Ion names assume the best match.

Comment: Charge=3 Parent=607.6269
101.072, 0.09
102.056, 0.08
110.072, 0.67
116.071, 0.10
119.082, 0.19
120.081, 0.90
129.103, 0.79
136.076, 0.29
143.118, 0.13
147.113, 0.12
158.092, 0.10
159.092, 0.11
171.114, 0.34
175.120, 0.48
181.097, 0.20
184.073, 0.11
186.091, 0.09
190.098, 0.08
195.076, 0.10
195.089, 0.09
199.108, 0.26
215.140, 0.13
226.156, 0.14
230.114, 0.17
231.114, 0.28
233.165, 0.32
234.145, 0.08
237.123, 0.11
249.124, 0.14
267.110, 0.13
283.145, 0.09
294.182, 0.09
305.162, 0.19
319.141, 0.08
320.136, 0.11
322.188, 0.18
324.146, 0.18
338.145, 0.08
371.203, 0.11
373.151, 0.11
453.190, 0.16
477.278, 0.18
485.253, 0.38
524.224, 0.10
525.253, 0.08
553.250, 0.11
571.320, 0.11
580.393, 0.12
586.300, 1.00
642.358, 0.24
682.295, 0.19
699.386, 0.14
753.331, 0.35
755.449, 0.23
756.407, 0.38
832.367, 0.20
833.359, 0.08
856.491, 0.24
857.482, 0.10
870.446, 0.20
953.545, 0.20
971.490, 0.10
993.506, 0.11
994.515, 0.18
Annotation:
m/z 175.120: y1+ +R
m/z 322.188: y2+ +F
m/z 485.253: y3+ +Y
m/z 586.300: y4+ +T
m/z 699.386: y5+ +L
m/z 756.407: y6+ +G
m/z 870.446: y7+ +N
m/z 971.490: y8+ +T
m/z 230.114: b2+ +TQ
m/z 553.250: b4+ +WH
m/z 682.295: b5+ +E
m/z 753.331: b6+ +A
m/z 158.092: y1-NH3+
m/z 305.162: y2-NH3+
m/z 832.367: b7-H2O+
m/z 833.359: b7-NH3+
m/z 143.118: GL-CO internal
m/z 171.114: GL internal
m/z 181.097: PT-H2O internal
m/z 199.108: PT internal
m/z 215.140: LT internal
m/z 267.110: HE internal
m/z 320.136: HEA-H2O internal
m/z 324.146: WH internal
m/z 338.145: HEA internal
m/z 453.190: WHE internal
m/z 524.224: WHEA internal
m/z 101.072: imm(Q)
m/z 102.056: imm(E)
m/z 110.072: imm(H)
m/z 120.081: imm(F)
m/z 136.076: imm(Y)
m/z 159.092: imm(W)
Plausible peptides:
  TQWHEAPTNGLTYFR | 99%
Modified residues: none | Monoisotopic mass: 1819.8642 Da | Bonds covered: 12 of 14 | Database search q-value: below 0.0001 | Protein match: Presequence protease, mitochondrial (cym-1, Q7S7C0) | Taxon: Neurospora crassa | Observed mass: 1819.859 Da

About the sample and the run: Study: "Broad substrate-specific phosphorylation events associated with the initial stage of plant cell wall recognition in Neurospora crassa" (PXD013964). Source organism: Neurospora crassa. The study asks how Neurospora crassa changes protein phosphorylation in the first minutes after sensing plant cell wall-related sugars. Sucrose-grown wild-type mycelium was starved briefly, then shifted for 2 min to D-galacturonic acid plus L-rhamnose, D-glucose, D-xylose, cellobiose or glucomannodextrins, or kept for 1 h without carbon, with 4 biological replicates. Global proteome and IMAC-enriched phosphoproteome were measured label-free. The sample: strain: FGSC 2489; genotype: wild type; medium: Vogel's salts, pre-grown on 2% sucrose; treatment: D-xylose; dose: 2 mM; time: 2 minute. For digestion, trypsin was used. Instrument | Q Exactive.